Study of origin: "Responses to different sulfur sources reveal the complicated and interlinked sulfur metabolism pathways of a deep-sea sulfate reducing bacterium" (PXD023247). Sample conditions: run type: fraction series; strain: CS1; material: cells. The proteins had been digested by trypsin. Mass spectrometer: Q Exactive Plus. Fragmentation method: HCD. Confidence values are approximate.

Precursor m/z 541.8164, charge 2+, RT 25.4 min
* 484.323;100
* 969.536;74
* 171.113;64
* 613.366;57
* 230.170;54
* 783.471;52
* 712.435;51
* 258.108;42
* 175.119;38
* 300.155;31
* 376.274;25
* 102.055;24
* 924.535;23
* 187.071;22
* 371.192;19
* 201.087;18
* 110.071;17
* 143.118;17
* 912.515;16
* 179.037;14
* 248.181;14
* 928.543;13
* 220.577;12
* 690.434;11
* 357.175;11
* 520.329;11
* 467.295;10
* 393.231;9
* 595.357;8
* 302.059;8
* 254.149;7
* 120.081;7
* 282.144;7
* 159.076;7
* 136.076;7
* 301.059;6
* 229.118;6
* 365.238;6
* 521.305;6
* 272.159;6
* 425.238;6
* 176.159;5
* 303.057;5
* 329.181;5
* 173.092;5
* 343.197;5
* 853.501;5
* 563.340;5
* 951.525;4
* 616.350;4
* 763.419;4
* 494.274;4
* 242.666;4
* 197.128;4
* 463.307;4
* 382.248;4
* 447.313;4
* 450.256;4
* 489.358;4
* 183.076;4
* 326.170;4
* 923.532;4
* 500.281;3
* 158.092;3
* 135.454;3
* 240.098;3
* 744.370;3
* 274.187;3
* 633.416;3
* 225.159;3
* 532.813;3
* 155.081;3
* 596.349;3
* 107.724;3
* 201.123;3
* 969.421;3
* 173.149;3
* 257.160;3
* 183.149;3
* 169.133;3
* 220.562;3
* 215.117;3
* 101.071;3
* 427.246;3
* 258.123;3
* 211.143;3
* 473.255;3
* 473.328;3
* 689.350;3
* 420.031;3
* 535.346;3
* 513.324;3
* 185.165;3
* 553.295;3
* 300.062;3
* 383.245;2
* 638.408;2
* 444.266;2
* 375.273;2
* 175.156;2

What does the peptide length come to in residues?
10 residues long.

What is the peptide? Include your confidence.
IGEAVEPLVR 99%

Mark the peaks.
102.055  Imm-E
143.118  a2
158.092  y1-NH3
159.076  internal-GE-CO
171.113  b2
173.092  internal-EA-CO
175.119  y1
183.076  internal-EA-H2O
183.149  internal-PL-CO
187.071  internal-GE
201.087  internal-EA
201.123  internal-VE-CO
211.143  internal-PL
229.118  internal-VE
240.098  internal-GEA-H2O
257.160  y2-NH3
258.108  internal-GEA
272.159  a3
274.187  y2
282.144  b3-H2O
300.155  b3
326.170  internal-VEP
343.197  a4
357.175  internal-GEAV
371.192  b4
467.295  y4-NH3
484.323  y4
532.813  precursor-H2O^2
595.357  y5-H2O
613.366  y5
712.435  y6
783.471  y7
912.515  y8
951.525  y9-H2O
969.536  y9

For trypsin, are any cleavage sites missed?
None were missed.

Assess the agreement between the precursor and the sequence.
The expected m/z is 541.8139, making the error +4.7 ppm.

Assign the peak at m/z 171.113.
Peak m/z 171.113 -> b2: the first 2 residues (IG), charge 1+.